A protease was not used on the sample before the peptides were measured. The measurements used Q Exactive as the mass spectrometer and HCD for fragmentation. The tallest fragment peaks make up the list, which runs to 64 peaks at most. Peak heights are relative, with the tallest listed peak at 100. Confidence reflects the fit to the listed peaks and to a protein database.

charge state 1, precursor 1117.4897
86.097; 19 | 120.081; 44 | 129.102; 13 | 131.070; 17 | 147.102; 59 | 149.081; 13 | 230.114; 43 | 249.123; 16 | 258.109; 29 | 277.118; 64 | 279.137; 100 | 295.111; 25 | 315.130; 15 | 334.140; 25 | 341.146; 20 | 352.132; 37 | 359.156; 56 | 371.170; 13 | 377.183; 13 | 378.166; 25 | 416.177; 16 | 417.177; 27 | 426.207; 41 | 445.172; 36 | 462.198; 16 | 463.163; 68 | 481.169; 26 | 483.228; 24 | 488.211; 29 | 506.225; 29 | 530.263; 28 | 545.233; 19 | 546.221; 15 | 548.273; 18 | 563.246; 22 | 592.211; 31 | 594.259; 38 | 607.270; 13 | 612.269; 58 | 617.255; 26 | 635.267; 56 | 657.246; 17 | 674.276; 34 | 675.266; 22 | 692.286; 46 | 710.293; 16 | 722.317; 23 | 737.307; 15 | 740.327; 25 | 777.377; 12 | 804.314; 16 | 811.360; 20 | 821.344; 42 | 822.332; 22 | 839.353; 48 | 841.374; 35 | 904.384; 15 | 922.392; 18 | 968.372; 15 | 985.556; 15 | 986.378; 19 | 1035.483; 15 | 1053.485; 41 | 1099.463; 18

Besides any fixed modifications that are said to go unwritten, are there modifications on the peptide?
Yes. On the peptide: oxidation on M8.

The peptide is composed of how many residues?
9 amino acid residues.

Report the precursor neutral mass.
1116.482 Da, the result of (m/z minus 1.00728) times 1.

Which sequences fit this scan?
FETQEGFM(ox)L (confident, 99%)

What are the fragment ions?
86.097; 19 immonium L/I | 120.081; 44 immonium F | 129.102; 13 unknown | 131.070; 17 unknown | 147.102; 59 unknown | 149.081; 13 unknown | 230.114; 43 int(TQ) | 249.123; 16 a2+ | 258.109; 29 int(QE) | 277.118; 64 b2+ | 279.137; 100 y2+ | 295.111; 25 int(FM(ox)) | 315.130; 15 int(QEG) | 334.140; 25 int(EGF) | 341.146; 20 int(ETQ-H2O) | 352.132; 37 int(GFM(ox)) | 359.156; 56 int(ETQ) | 371.170; 13 unknown | 377.183; 13 unknown | 378.166; 25 b3+ | 416.177; 16 int(TQEG) | 417.177; 27 unknown | 426.207; 41 y3+ | 445.172; 36 unknown | 462.198; 16 int(QEGF) | 463.163; 68 unknown | 481.169; 26 unknown | 483.228; 24 y4+ | 488.211; 29 b4-H2O+ | 506.225; 29 b4+ | 530.263; 28 unknown | 545.233; 19 unknown | 546.221; 15 unknown | 548.273; 18 y5-CH4SO+ | 563.246; 22 unknown | 592.211; 31 unknown | 594.259; 38 y5-H2O+ | 607.270; 13 a5+ | 612.269; 58 y5+ | 617.255; 26 b5-H2O+ | 635.267; 56 b5+ | 657.246; 17 unknown | 674.276; 34 b6-H2O+ | 675.266; 22 b6-NH3+ | 692.286; 46 b6+ | 710.293; 16 unknown | 722.317; 23 y6-H2O+ | 737.307; 15 unknown | 740.327; 25 y6+ | 777.377; 12 y7-CH4SO+ | 804.314; 16 unknown | 811.360; 20 a7+ | 821.344; 42 b7-H2O+ | 822.332; 22 b7-NH3+ | 839.353; 48 b7+ | 841.374; 35 y7+ | 904.384; 15 unknown | 922.392; 18 b8-CH4SO+ | 968.372; 15 b8-H2O+ | 985.556; 15 unknown | 986.378; 19 unknown | 1035.483; 15 unknown | 1053.485; 41 parent-CH4SO+ | 1099.463; 18 unknown

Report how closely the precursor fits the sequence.
The theoretical value, m/z 1117.4870, yields a relative error of +2.4 ppm.